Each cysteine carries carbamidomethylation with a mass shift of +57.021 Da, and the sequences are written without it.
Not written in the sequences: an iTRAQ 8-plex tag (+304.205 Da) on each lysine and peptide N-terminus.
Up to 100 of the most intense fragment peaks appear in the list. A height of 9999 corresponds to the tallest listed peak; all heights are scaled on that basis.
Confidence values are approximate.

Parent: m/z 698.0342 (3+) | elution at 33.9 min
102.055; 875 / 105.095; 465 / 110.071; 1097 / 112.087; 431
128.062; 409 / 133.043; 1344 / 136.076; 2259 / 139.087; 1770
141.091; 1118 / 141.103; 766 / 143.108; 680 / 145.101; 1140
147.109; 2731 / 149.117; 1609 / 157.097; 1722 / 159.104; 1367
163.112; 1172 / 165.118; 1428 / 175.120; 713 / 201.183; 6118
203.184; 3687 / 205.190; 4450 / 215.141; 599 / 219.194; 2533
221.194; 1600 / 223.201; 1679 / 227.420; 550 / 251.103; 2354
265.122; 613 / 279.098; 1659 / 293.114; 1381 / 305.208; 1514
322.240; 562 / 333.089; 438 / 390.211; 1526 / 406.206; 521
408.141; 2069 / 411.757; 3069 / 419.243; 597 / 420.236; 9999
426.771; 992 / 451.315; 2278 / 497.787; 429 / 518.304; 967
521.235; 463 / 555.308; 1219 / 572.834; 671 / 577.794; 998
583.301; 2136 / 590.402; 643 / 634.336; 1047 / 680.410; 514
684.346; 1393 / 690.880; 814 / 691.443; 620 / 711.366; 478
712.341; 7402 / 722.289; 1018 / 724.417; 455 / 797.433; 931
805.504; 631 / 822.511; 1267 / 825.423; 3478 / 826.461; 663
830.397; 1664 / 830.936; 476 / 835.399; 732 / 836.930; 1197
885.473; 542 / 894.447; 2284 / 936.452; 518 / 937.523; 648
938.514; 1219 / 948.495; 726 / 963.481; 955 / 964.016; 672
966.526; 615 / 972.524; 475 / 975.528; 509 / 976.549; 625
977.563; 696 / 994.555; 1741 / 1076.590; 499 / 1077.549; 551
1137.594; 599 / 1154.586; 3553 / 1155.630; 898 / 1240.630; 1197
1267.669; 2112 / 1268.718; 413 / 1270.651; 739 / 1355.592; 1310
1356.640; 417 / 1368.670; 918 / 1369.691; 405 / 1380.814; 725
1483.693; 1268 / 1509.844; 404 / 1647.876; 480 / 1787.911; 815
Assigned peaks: 451.315 -> y1, 822.511 -> y4, 411.757 -> y4²⁺, 937.523 -> y5, 994.555 -> y6, 497.787 -> y6²⁺, 1154.586 -> y7, 577.794 -> y7²⁺, 1267.669 -> y8, 634.336 -> y8²⁺, 690.880 -> y9²⁺, 836.930 -> y11²⁺, 420.236 -> b1, 583.301 -> b2, 712.341 -> b3, 825.423 -> b4, 938.514 -> b5, 691.443 -> y3-NH3, 976.549 -> y6-H2O, 555.308 -> a2, 684.346 -> a3, 797.433 -> a4, 102.055 -> E immonium, 112.087 -> R-NH3 immonium, 133.043 -> C(cam) immonium, 136.076 -> Y immonium
Assignment: DYELLCGDNTRK (confidence 99%)
Calculated monoisotopic mass: 2091.0880 Da
Mass error: -3.5 ppm
Explained intensity: 39%
Cleavages seen: 9 of 11
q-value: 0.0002
Observed mass: 2091.081 Da

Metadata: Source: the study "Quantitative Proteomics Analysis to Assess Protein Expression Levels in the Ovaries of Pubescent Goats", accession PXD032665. The sample was prepared from Capra hircus. Recorded for this sample: strain: Anhui white goat; material: ovary; itraq mix: prepubertal and pubertal ovaries. The proteins had been digested by trypsin. MS/MS acquired on Q Exactive HF.